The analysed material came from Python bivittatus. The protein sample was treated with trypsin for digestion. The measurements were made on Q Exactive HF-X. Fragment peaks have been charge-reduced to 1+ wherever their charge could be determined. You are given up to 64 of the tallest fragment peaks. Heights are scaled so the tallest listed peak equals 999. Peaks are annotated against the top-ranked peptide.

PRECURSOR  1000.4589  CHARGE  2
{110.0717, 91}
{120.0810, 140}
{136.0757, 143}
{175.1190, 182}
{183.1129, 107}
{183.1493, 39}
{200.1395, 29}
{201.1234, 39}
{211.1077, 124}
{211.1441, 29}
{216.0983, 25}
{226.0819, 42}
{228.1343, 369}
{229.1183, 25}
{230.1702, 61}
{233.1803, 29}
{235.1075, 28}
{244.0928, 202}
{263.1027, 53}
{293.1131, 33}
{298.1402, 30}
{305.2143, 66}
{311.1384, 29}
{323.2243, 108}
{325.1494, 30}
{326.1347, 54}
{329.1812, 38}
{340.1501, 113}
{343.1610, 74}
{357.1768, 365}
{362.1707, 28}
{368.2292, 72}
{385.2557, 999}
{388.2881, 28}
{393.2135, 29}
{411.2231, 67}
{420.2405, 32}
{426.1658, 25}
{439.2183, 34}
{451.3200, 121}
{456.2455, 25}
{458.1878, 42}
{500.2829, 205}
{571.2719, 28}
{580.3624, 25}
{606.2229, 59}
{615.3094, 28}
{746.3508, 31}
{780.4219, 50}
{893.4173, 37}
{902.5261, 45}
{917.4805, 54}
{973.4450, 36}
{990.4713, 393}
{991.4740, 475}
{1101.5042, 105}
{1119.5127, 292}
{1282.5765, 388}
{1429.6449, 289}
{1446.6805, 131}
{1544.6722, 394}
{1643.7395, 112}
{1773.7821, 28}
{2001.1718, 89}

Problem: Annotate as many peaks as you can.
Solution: F immonium = 120.0810; Y immonium = 136.0757; y1 = 175.1190; internal-PI-CO = 183.1493; a2 = 200.1395; internal-EV-CO = 201.1234; b2-NH3 = 211.1077; internal-PI = 211.1441; internal-NE-CO = 216.0983; internal-NE-H2O = 226.0819; b2 = 228.1343; internal-EV = 229.1183; internal-DF-CO = 235.1075; internal-NE = 244.0928; internal-DF = 263.1027; internal-YE = 293.1131; internal-FY = 311.1384; internal-NEV-H2O = 325.1494; a3 = 329.1812; b3-NH3 = 340.1501; internal-NEV = 343.1610; b3 = 357.1768; internal-VDF = 362.1707; y3-NH3 = 368.2292; y3 = 385.2557; internal-DFY = 426.1658; b4-NH3 = 439.2183; b4 = 456.2455; internal-NEVD = 458.1878; y4 = 500.2829; b5 = 571.2719; internal-PFMDD = 606.2229; y5 = 615.3094; y6 = 746.3508; y7 = 893.4173; y8-NH3 = 973.4450; y8 = 990.4713; y8 M+1 = 991.4740; y9-H2O = 1101.5042; y9 = 1119.5127; y10 = 1282.5765; y11 = 1429.6449; y12 = 1544.6722; y13 = 1643.7395

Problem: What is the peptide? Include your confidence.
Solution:
1. LNEVDFYEPFMDDPIR - 0.99

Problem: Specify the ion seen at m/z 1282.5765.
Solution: m/z 1282.5765 is assigned as y10, that is, the last 10 residues (YEPFMDDPIR), charge 1+.

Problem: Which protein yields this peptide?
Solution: Calsequestrin (CASQ2, A0A9F2WK48), residues 211 to 226.